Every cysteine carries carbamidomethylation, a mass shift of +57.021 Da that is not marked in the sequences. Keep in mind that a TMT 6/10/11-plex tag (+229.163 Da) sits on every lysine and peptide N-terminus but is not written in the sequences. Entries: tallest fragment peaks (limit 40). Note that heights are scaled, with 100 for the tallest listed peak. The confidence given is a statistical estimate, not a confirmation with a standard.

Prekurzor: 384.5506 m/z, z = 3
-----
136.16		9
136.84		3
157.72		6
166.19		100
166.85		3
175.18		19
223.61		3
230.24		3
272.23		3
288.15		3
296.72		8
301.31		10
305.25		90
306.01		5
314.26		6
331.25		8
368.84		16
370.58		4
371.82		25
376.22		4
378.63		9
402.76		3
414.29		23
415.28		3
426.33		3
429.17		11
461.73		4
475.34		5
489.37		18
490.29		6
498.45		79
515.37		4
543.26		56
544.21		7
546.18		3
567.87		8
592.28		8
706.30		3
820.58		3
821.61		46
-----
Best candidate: ALEYDRR, very high, 99%
Calculated monoisotopic mass: 1150.6298 Da
Intensity explained: 69%
Protein: Epithelial splicing regulatory protein 2 (PAPYR_3049, A0ABQ8UNQ8)
Taxon: Paratrimastix pyriformis
Measured neutral mass: 1150.630 Da
Order not fixed by the main ion series: none
Labelled peaks: y2²⁺ 166.19, y4²⁺ 305.25, b3 543.26, b5 821.61, b2 414.29, y1 175.18, b6²⁺ 489.37, y3-NH3 429.17, b1 301.31, precursor-H2O³⁺ 378.63, immonium Y 136.16, y4-NH3 592.28, y2 331.25, b3 M+1 544.21, y2-NH3 314.26, a3 515.37, y6²⁺ 426.33, b2 M+1 415.28, b4 706.30

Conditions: Species sampled: Paratrimastix pyriformis. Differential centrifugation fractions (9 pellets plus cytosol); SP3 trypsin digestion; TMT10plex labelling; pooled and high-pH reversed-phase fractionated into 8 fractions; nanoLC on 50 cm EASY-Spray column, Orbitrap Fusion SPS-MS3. Conditions of this sample: material: cells; tmt channels: differential centrifugation subcellular fractions (LOPIT). Digested with trypsin. MS2 spectra: CID, acquired on Orbitrap Fusion. Fragments were measured at unit resolution, so match them within 0.5 m/z.